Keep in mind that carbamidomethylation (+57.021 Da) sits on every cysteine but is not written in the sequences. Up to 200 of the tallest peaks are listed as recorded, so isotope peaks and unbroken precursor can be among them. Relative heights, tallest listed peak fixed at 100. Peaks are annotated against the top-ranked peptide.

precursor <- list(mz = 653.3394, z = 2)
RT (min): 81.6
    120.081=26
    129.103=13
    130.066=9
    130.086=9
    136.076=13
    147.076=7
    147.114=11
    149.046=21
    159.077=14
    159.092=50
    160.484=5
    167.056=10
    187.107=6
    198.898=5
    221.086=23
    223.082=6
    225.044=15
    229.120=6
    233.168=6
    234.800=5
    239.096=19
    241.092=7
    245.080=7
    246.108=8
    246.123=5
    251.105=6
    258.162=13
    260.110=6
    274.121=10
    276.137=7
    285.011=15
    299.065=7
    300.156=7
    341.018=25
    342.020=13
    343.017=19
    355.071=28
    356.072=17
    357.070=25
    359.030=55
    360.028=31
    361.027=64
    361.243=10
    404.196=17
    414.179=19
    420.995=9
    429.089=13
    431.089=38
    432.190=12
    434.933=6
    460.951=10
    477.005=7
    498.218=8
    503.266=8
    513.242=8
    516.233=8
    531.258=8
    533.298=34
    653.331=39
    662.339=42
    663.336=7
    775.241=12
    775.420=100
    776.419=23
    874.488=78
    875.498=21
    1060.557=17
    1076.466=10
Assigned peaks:
147.114 → y1 +K
361.243 → y3 +TL
533.298 → y5 +GD
662.339 → y6 +E
775.420 → y7 +I
874.488 → y8 +V
1060.557 → y9 +W
159.077 → b2 +TG
246.108 → b3 +S
432.190 → b4 +W
531.258 → b5 +V
129.103 → y1-H2O
130.086 → y1-NH3
414.179 → b4-H2O
513.242 → b5-H2O
404.196 → a4
300.156 → int(IEG)
159.092 → W immonium
663.336 → y6 13C
776.419 → y7 13C
875.498 → y8 13C
Best candidate: TGSWVIEGDTLK 99%
Modifications: none; Bond coverage: 8 of 11; Termini: one end was not made by the enzyme; Order taken from the database: T1-G2, G8-D9, T10-L11

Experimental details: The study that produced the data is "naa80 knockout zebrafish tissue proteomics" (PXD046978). In terms of species, the sample is from Danio rerio. The sample: material: gut; genotype: wild type. Protease used: trypsin. Fragmentation was carried out by HCD, with Orbitrap Exploris 480 as the instrument.